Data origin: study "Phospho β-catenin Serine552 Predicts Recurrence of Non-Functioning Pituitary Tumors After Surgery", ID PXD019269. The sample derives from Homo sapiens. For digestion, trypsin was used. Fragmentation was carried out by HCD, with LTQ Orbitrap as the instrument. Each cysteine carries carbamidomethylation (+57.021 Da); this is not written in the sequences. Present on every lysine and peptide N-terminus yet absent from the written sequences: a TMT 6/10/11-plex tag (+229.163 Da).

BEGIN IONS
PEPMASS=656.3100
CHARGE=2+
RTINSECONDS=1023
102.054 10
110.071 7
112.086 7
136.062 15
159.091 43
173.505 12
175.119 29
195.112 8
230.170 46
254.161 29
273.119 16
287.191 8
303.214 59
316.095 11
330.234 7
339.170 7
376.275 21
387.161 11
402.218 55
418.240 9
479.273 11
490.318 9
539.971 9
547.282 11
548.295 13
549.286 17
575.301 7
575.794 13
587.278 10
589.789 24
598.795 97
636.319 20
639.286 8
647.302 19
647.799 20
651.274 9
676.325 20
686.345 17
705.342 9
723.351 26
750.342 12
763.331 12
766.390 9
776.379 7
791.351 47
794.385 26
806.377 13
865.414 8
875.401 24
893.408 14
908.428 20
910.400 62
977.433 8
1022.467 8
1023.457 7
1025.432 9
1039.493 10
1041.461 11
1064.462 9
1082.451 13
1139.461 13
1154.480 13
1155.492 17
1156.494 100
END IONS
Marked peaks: 763.331 is y(7)+ | 910.400 is y(8)+ | 1025.432 is y(9)+ | 287.191 is b(1)+ | 402.218 is b(2)+ | 549.286 is b(3)+ | 636.319 is b(4)+ | 723.351 is b(5)+ | 794.385 is b(6)+ | 908.428 is b(7)+ | 1022.467 is b(8)+ | 589.789 is b(9)++ | 273.119 is y(2)-NH3+ | 387.161 is y(3)-NH3+ | 705.342 is b(5)-H2O+ | 776.379 is b(6)-H2O+ | 766.390 is a(6)+ | 647.302 is prec-H2O++ | 647.799 is prec-NH3++ | 112.086 is Imm-R-NH3 | 230.170 is whole tag
Putative peptide: GDFSSANNRD (confident, 99%)
PTMs: only the fixed ones
Formula: C50[13C]4H83N16[15N]O21
Calculated monoisotopic mass: 1310.6054 Da
Precursor error: +0.0 ppm
Intensity explained: 34%
Protein match: Fibrinogen alpha chain (FGA, P02671)
Organism: Homo sapiens
Precursor neutral mass: 1310.605 Da